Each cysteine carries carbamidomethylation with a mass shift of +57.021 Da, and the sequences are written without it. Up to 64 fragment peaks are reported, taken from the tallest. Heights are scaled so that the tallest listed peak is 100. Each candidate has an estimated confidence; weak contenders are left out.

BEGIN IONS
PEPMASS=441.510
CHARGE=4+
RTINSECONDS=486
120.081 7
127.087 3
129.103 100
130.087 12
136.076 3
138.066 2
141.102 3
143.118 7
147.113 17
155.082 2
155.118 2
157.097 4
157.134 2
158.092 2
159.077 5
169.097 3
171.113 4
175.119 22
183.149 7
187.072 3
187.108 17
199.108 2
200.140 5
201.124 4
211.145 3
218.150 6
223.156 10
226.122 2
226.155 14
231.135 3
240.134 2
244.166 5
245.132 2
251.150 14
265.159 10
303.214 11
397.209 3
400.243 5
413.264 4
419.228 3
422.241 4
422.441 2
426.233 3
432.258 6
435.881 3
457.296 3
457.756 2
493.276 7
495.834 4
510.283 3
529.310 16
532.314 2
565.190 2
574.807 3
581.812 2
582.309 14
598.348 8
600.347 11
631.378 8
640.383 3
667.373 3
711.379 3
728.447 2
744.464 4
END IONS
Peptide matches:
  DVKPKPIADAKAPEKR (firm)
Elemental formula: C78H135N23O23
Calculated mass: 1762.0101 Da
Matched intensity: 28%
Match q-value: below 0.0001
From protein: Microtubule-associated protein 4 (MAP4, P27816)
Stretches of unproven order: D1-K5, P6-I7
Annotation: 158.092 [y1-17] | 175.119 [y1] | 187.108 [a2] | 265.159 [y4^2] | 303.214 [y2] | 397.209 [int PIAD] | 400.243 [y7^2] | 422.241 [b4-18] | 426.233 [int KAPE] | 432.258 [y3] | 457.756 [y8^2] | 493.276 [y9^2] | 529.310 [y4] | 598.348 [y11^2] | 600.347 [y5] | 728.447 [y6]

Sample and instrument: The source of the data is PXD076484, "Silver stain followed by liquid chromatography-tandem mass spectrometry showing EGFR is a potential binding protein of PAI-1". Sample species: Homo sapiens. Conditions of this sample: strain: Panc-1; material: pancreatic ductal adenocarcinoma cells; treatment: pull-down with bait Flag-PAI-1; extract: anti-Flag immunoprecipitate. The peptides come from proteins digested with trypsin. Tandem mass spectra were obtained on Q Exactive Plus by means of HCD fragmentation.